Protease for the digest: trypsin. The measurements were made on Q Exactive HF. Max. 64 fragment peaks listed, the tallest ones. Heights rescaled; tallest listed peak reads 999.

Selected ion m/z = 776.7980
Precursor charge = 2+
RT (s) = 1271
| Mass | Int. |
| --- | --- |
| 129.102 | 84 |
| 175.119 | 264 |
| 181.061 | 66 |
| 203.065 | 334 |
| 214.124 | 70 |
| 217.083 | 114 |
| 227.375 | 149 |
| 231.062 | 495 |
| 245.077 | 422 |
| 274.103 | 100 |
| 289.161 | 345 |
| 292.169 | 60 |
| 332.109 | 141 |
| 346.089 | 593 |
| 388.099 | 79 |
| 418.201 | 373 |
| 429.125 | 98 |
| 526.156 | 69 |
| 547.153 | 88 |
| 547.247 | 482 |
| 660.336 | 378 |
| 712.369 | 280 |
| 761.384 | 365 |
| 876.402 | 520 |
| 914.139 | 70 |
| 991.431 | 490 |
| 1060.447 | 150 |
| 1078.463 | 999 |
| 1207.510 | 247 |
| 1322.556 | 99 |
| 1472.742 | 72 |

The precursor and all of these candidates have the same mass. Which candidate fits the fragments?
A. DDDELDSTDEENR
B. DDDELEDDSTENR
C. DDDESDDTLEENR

Candidate C. Series b and y, matched ions: 9 for A, 8 for B and 13 for C.

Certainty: 0.99
Fragment ions:
175.119	y1
203.065	a2
217.083	int(ES)
231.062	b2
245.077	int(DE)
289.161	y2
332.109	int(DES)
346.089	b3
418.201	y3
547.247	y4
660.336	y5
761.384	y6
876.402	y7
991.431	y8
1060.447	y9-H2O
1078.463	y9
1207.510	y10
1322.556	y11